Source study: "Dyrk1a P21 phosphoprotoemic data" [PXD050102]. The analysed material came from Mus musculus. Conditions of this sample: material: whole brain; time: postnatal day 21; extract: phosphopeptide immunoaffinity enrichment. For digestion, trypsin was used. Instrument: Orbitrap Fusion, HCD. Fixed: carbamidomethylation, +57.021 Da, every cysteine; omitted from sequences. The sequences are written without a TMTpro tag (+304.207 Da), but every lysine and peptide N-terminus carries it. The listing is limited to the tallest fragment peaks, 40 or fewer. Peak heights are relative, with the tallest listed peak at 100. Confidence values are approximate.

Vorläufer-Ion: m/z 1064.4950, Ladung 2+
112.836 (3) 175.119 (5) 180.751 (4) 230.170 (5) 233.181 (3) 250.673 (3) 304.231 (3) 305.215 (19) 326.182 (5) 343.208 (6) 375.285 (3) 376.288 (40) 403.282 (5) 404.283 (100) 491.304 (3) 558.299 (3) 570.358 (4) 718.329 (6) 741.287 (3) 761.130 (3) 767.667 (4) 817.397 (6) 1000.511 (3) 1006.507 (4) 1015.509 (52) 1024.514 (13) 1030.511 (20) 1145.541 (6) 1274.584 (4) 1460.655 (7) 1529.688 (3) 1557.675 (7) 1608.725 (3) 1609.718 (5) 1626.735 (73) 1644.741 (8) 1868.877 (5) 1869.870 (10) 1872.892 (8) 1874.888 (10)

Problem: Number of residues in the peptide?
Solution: Residues: 15.

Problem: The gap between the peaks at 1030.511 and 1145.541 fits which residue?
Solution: The spacing of 115.030 matches aspartate (D), whose residue mass is 115.027.

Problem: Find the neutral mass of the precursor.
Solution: With 1.00728 as the proton mass, (m/z − 1.00728) × 2 = 2126.975 Da.

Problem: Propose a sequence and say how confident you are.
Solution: VPS[+79.9663]WEDNVVCSQPAR, confident

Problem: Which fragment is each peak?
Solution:
y1 175.119
y3 343.208
y5 558.299
y6 718.329
y7 817.397
y9 1030.511
y10 1145.541
y11 1274.584
y12 1460.655
b1 404.283
y3-NH3 326.182
y13-H3PO4 1529.688
y14-H3PO4 1626.735
b3-H3PO4 570.358
b6-H3PO4 1000.511
a1 376.288
prec-H3PO4 2+ 1015.509
intact tag 305.215